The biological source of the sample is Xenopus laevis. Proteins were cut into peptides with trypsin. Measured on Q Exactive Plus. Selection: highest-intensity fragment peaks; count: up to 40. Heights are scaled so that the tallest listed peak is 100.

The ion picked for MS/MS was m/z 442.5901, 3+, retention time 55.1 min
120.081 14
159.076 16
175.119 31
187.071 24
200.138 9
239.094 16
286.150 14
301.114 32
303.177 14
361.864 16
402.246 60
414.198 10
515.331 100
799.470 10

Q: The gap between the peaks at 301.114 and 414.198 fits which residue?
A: For a gap of 113.084, the match is leucine or isoleucine (L/I), with residue mass 113.084.

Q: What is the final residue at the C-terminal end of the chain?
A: R, arginine.

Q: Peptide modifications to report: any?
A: No modification to report.

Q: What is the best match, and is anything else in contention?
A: DANLLNAVIVQR (very strong)

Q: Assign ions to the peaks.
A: 159.08 = a_2, 175.12 = y_1, 187.07 = b_2, 286.15 = y_2-NH3, 301.11 = b_3, 303.18 = y_2, 402.25 = y_3, 414.20 = b_4, 515.33 = y_4, 799.47 = y_7

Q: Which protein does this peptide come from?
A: NSFL1 cofactor p47 (nsfl1c.L, Q7ZYT4), residues 357 to 368 (shared; other genes: 1).